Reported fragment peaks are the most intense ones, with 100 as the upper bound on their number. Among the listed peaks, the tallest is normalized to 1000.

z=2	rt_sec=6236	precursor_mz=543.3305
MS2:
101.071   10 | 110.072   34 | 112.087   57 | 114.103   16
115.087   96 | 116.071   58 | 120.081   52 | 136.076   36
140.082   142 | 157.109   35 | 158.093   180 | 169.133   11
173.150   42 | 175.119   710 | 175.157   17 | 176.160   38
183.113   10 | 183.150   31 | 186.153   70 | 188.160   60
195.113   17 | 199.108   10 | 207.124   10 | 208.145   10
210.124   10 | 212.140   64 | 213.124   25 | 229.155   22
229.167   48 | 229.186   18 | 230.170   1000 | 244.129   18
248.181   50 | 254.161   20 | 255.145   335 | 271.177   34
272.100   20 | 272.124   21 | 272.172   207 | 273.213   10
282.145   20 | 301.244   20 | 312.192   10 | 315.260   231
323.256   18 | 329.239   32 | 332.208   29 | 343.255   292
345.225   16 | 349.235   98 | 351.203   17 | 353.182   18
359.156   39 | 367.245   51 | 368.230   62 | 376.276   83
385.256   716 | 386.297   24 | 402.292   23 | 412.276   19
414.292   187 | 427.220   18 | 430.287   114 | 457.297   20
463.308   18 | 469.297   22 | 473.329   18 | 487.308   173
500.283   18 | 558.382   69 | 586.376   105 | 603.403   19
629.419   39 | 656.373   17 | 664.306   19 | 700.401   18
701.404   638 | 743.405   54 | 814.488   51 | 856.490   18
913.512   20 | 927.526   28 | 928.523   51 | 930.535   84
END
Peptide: (tmt)-ISGVDLPR
Match confidence: near certain, 98%
Modified residues: a TMT 6/10/11-plex tag on the N-terminus | Formula: C45[13C]4H85N12[15N]O14 | Mass error: +1.9 ppm | Intensity explained: 72% | Bonds covered: 7 of 7 | Observed mass: 1084.646 Da | Residues whose order the peaks leave open: none
Interpreted peaks: 112.087 -> immonium R-NH3, 157.109 -> y1-H2O, 158.093 -> y1-NH3, 175.119 -> y1, 230.170 -> whole tag, 244.129 -> internal SGV, 254.161 -> y2-H2O, 255.145 -> y2-NH3, 272.124 -> internal GVD, 272.172 -> y2, 315.260 -> a1, 343.255 -> b1, 359.156 -> internal SGVD, 367.245 -> y3-H2O, 368.230 -> y3-NH3, 385.256 -> y3, 402.292 -> a2, 412.276 -> b2-H2O, 430.287 -> b2, 469.297 -> b3-H2O, 487.308 -> b3, 500.283 -> y4, 558.382 -> a4, 586.376 -> b4, 656.373 -> y6, 701.404 -> b5, 743.405 -> y7, 814.488 -> b6

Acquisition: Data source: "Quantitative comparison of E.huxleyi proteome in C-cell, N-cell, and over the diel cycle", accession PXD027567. organism=Emiliania huxleyi. enzyme=trypsin. Spectra were recorded on Q Exactive HF using HCD fragmentation.